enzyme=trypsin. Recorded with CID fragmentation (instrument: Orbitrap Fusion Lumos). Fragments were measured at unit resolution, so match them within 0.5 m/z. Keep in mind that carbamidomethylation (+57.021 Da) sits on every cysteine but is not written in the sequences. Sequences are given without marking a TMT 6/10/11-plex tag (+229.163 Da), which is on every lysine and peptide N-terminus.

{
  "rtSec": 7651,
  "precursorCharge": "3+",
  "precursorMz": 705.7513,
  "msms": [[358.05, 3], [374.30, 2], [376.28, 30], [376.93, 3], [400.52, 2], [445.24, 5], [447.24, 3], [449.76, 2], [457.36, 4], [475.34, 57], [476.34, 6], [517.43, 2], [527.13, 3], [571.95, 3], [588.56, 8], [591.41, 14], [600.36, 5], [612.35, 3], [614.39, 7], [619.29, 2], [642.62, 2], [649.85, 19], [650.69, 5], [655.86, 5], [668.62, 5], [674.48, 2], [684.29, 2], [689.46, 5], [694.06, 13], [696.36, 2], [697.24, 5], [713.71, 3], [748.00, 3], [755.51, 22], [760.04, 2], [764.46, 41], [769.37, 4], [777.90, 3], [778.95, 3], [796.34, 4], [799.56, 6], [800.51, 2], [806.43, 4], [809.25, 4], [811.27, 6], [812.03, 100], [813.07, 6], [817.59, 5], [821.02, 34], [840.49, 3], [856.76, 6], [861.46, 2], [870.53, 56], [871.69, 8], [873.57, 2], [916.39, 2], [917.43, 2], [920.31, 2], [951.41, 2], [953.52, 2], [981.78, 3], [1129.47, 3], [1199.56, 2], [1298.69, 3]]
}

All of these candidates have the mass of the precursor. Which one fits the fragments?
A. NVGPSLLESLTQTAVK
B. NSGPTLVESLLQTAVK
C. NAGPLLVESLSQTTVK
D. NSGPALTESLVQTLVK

Candidate D, NSGPALTESLVQTLVK. Compare the matched b and y ions: 4 for A, 4 for B, 3 for C and 10 for D.

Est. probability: 0.99
Ions assigned: 376.28 (y1); 475.34 (y2); 588.56 (y3); 689.46 (y4); 817.59 (y5); 600.36 (b10^2+); 1298.69 (b11); 649.85 (b11^2+); 764.46 (b13^2+); 821.02 (b14^2+); 457.36 (y2-H2O); 799.56 (y5-H2O); 591.41 (b10-H2O^2+); 755.51 (b13-H2O^2+); 812.03 (b14-H2O^2+); 870.53 (b7 or b15^2+); 476.34 (y2 isotope)